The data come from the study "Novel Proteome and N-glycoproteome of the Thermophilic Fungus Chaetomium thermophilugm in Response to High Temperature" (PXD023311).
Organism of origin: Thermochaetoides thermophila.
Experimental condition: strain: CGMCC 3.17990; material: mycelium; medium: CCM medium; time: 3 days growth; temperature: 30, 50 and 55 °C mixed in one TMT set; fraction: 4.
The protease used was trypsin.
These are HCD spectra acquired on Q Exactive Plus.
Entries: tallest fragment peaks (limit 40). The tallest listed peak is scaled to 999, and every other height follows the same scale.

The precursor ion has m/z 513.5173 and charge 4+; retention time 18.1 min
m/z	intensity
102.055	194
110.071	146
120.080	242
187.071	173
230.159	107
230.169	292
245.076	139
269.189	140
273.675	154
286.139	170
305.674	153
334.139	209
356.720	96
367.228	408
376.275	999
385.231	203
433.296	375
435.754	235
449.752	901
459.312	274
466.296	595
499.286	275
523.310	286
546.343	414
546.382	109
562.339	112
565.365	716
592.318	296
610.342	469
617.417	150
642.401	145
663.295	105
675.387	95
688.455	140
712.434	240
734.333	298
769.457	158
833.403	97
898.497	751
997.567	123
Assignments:
* 102.055 = imm. E
* 110.071 = imm. H
* 120.080 = imm. F
* 187.071 = internal GE
* 230.169 = intact tag
* 245.076 = internal DE
* 273.675 = y3-CH4SO++
* 286.139 = internal GEV
* 305.674 = y3++
* 334.139 = internal FGE
* 356.720 = b4++
* 367.228 = b1
* 376.275 = y1
* 385.231 = b5++
* 449.752 = b6++
* 459.312 = y2-CH4SO
* 466.296 = b2
* 499.286 = b7++
* 523.310 = y2
* 546.343 = y3-CH4SO
* 565.365 = b3
* 592.318 = b9++
* 610.342 = y3
* 675.387 = y4-CH4SO
* 712.434 = b4
* 769.457 = b5
* 898.497 = b6
* 997.567 = b7
Putative peptide: [+229.1629]-HVVFGEVADEESM[+15.9949]K[+229.1629] (99%)
Mods: a TMT 6/10/11-plex tag on the N-terminus, oxidation on M13 and a TMT 6/10/11-plex tag on K14; Molecular formula: C84[13C]8H145N19[15N]2O29S; Monoisotopic mass: 2050.0447 Da; Mass error: -2.2 ppm; Bond coverage: 11 of 13; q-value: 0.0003; Protein's organism: Chaetomium thermophilum